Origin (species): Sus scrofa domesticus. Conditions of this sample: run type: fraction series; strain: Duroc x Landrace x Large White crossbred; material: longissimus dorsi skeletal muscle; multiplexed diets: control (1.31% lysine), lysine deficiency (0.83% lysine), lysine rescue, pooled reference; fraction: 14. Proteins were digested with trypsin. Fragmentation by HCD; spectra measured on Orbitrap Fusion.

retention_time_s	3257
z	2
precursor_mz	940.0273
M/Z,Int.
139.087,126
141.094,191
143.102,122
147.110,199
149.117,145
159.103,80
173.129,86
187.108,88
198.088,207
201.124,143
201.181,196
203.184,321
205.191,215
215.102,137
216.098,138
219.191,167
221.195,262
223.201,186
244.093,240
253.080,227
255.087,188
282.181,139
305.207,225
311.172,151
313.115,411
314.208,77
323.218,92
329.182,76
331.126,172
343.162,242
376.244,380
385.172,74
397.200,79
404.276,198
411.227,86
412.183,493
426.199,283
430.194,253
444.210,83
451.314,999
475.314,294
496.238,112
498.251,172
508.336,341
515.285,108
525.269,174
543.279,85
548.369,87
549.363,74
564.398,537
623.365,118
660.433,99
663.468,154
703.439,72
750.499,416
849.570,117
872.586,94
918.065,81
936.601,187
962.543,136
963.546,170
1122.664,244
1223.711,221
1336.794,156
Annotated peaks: y1 +K(itraq8) 451.314, y2 +I 564.398, y3 +V 663.468, y4 +S 750.499, y5 +V 849.570, y6 +S 936.601, y8 +GE 1122.664, y9 +T 1223.711, y10 +L 1336.794, b2 +VD 215.102, b3 +Q 343.162, b4 +S 430.194, b5 +I 543.279, b4-H2O 412.183, b5-H2O 525.269, a2 187.108, a5 515.285, internal QSI-H2O 311.172, internal DQS-H2O 313.115, internal SIL 314.208, internal QSI 329.182, internal DQS 331.126, internal DQSI 444.210
Match: VDQSILTGESVSVIK(itraq8)
Estimated probability: 0.99
Mods: an iTRAQ 8-plex tag on K15; Chemical formula: C75[13C]7H143N20[15N]O28; Monoisotopic mass: 1878.0617 Da; Share of listed intensity explained: 45%; Bonds covered: 12 of 14; Precursor neutral mass: 1878.040 Da